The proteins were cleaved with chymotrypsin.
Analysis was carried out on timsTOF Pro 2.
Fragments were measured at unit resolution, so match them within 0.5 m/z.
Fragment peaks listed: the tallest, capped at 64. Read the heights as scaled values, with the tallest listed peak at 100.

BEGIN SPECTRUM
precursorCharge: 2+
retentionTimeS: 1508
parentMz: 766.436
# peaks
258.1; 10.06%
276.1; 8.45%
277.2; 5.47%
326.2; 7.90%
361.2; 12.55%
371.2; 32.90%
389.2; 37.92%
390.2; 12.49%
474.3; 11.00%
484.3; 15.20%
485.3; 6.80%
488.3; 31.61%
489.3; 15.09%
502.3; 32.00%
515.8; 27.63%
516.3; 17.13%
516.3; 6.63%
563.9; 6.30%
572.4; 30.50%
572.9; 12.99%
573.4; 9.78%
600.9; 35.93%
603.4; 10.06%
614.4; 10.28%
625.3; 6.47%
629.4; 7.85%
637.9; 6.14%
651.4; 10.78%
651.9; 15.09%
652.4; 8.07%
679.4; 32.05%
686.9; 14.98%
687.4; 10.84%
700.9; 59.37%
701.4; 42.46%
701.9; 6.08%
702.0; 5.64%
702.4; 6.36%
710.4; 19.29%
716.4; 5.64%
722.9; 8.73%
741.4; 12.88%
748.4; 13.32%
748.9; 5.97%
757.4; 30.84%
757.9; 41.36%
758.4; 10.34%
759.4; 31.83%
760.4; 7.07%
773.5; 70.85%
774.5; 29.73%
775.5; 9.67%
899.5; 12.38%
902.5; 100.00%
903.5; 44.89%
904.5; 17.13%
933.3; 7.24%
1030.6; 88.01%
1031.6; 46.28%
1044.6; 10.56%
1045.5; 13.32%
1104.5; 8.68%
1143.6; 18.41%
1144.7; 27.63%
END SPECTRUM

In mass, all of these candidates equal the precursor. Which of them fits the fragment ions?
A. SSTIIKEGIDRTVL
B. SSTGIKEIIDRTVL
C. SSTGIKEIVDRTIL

A; SSTIIKEGIDRTVL.

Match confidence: very high
What each peak is:
b3-H2O	258.1
b3	276.1
a4	361.2
b4-H2O	371.2
b4	389.2
b4 M+1	390.2
a5	474.3
b5-H2O	484.3
y4	488.3
b5	502.3
y9²⁺	515.8
y10²⁺	572.4
b11²⁺	600.9
y5	603.4
b12²⁺	651.4
y12²⁺	679.4
b13²⁺	700.9
y6	716.4
y13²⁺	722.9
b7-H2O	741.4
parent-H2O²⁺	757.4
b7	759.4
b7 M+1	760.4
y7	773.5
y7 M+1	774.5
y8	902.5
y8 M+1	903.5
y9	1030.6
y9 M+1	1031.6
b10	1044.6
y10	1143.6